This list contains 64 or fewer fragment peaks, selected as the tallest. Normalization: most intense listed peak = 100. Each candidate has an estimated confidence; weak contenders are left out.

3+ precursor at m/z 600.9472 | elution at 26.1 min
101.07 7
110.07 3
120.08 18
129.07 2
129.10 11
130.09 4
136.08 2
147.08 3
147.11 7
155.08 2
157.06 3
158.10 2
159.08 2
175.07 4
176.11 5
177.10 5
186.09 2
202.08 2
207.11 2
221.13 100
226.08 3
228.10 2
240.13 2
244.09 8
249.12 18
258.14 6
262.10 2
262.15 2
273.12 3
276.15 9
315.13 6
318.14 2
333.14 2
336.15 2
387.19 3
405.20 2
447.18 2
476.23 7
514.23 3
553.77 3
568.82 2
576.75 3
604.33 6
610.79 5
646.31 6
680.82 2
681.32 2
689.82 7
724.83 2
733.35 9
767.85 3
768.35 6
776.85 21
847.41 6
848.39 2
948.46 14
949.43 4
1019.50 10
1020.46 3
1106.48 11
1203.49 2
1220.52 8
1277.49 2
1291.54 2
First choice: TFSSSANSATNEKAEEK (99%)
Chemical formula: C73H117N21O32; Monoisotopic mass: 1799.8174 Da; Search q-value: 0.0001; From protein: PTS system fructose-specific EIIB'BC component (fruA, Q9KM72); Location: 225-241; Species: Vibrio cholerae; Order taken from the database: T1-F2, N11-E12
Marked peaks: y1 147.11, y2 276.15, y3 405.20, y4 476.23, y5 604.33, y7 847.41, y8 948.46, y9 1019.50, y10 2+ 553.77, y11 2+ 610.79, y12 2+ 646.31, y13 2+ 689.82, y14 2+ 733.35, y15 2+ 776.85, b2 249.12, b3 336.15, y1-H2O 129.10, y1-NH3 130.09, y2-H2O 258.14, y3-H2O 387.19, y13-H2O 2+ 680.82, y13-NH3 2+ 681.32, y14-NH3 2+ 724.83, y15-H2O 2+ 767.85, y15-NH3 2+ 768.35, b3-H2O 318.14, a2 221.13, int(SS-CO) 147.08, int(SS-H2O) 157.06, int(SA) 159.08, int(SS) 175.07, int(AN) 186.09, int(NS) 202.08, int(NE-H2O) 226.08, int(NE) 244.09, int(SSS) 262.10, int(SAN) 273.12, int(SSSA) 333.14, immonium F 120.08

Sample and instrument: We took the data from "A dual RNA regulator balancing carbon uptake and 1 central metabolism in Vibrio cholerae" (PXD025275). The sample was obtained from Vibrio cholerae O1 biovar El Tor str. N16961. Cleaved with trypsin. Setup: Q Exactive Plus, HCD.